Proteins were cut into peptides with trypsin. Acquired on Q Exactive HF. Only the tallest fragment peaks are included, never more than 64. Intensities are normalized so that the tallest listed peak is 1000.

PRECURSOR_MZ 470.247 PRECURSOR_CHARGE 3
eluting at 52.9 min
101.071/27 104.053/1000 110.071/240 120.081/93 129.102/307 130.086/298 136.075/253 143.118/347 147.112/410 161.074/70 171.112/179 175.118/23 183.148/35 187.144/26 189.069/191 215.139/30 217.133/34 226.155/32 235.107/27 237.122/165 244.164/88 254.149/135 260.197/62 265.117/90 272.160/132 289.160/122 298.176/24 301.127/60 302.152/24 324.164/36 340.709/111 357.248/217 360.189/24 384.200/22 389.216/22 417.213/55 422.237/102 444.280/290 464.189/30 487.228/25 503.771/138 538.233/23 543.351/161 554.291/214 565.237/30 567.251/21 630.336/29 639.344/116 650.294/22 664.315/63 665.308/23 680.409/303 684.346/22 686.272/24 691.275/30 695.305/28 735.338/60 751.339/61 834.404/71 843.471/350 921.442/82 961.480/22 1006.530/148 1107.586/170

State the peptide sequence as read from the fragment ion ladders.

For precursor m/z 470.247 and charge 3+: neutral mass 1407.719 Da.

y series, reading in from the C-terminus, initial value water plus a proton (19.018):
y1 147.112: +128.094 = K
y2 260.197: +113.085 = L/I
y3 357.248: +97.051 = P
y4 444.280: +87.032 = S
y5 543.351: +99.071 = V
y6 680.409: +137.058 = H
y7 843.471: +163.062 = Y
y8 1006.530: +163.059 = Y
y9 1107.586: +101.056 = T
Remaining mass between the last y ion and MH+: 301.14 = a gap, left open

b ions in order from the N-terminus, measured from a proton (1.007):
b2 189.069: +188.062 = possibly G + M, or S + T (order not shown)
b3 302.152: +113.083 = L/I

What the steps support is [gap 188.062]LTYYHVSPLK; they leave the rest open. Each L may be isoleucine.

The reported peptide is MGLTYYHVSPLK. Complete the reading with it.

188.062 = MG (calculated 188.062)
Whole peptide: calculated 1407.722 Da, measured 1407.719.

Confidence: very strong
Fragment ions:
104.053: imm. M
147.112: y1
843.471: y7
143.118: int(GL-CO)
129.102: y1-H2O
680.409: y6
130.086: y1-NH3
444.280: y4
136.075: imm. Y
110.071: imm. H
357.248: y3
554.291: y9 2+
189.069: b2
171.112: int(GL)
1107.586: y9
237.122: int(TY-CO)
543.351: y5
1006.530: y8
503.771: y8 2+
254.149: int(GLT-H2O)
272.160: int(GLT)
639.344: y11 2+
340.709: y6 2+
422.237: y7 2+
265.117: int(TY)
161.074: a2
260.197: y2
301.127: int(YH)
324.164: int(HVS)
565.237: int(TYYH)
464.189: int(YYH)
215.139: int(LT)
630.336: y11-H2O 2+
187.144: int(LT-CO)
487.228: int(YHVS)
302.152: b3
298.176: int(SPL)